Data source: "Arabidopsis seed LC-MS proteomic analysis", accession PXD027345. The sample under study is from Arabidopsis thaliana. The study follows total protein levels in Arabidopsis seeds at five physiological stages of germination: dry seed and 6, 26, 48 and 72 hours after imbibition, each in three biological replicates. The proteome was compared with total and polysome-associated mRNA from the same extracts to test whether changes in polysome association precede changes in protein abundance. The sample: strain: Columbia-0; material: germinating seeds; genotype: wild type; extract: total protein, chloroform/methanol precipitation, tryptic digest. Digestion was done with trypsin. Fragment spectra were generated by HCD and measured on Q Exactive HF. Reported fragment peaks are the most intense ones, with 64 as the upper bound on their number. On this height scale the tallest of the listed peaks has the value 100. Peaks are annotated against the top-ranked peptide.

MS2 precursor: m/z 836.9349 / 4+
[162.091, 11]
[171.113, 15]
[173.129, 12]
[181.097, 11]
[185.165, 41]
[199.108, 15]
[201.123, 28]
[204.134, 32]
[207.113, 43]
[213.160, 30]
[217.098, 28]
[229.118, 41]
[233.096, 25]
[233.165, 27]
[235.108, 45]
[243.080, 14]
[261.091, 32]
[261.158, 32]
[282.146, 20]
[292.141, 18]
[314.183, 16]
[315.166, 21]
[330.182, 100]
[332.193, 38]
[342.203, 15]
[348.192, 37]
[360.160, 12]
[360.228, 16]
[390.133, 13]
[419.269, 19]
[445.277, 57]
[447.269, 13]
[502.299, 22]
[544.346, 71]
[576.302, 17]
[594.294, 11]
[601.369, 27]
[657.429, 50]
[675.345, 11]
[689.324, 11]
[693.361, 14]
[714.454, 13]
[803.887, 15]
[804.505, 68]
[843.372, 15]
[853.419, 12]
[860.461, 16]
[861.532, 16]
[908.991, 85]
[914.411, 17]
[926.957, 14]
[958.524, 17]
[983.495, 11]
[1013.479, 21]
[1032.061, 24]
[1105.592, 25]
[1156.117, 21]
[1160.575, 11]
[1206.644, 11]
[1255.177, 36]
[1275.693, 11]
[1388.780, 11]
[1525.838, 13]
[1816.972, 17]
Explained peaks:
204.13  y2 +GK
332.19  y3 +Q
445.28  y4 +L
544.35  y5 +V
657.43  y6 +I
804.51  y7 +F
1275.69  y12
1388.78  y13 +L
1525.84  y14 +H
860.46  y15^2 +H(cam)
1816.97  y16 +P
908.99  y16^2
958.52  y17^2 +V
1032.06  y18^2 +F
1105.59  y19^2 +F
1156.12  y20^2 +T
1206.64  y21^2 +T
1255.18  y22^2 +P
235.11  b2 +FS
348.19  b3 +L
576.30  b5 +VE
314.18  y3-H2O
315.17  y3-NH3
217.10  b2-H2O
330.18  b3-H2O
207.11  a2
171.11  int(AV)
173.13  int(SL-CO)
181.10  int(PT-H2O)
185.17  int(LV-CO)
199.11  int(PT)
201.12  int(SL)
213.16  int(LV)
229.12  int(VE)
233.10  int(EM-CO)
233.17  int(FI-CO)
243.08  int(EM-H2O)
261.09  int(EM)
261.16  int(FI)
292.14  int(PH(cam))
342.20  int(LVE)
360.16  int(VEM)
360.23  int(VFI)
390.13  int(EME)
594.29  int(PTTFF)
693.36  int(PTTFFV)
Candidate: FSLVEMEPTTFFVPH(cam)HLDADAVFIVLQGK - 75%; or FSLVEMEPTTFFVPHH(cam)LDADAVFIVLQGK - 15%
The doubt is over which residue is modified.
Precursor neutral mass: 3343.710 Da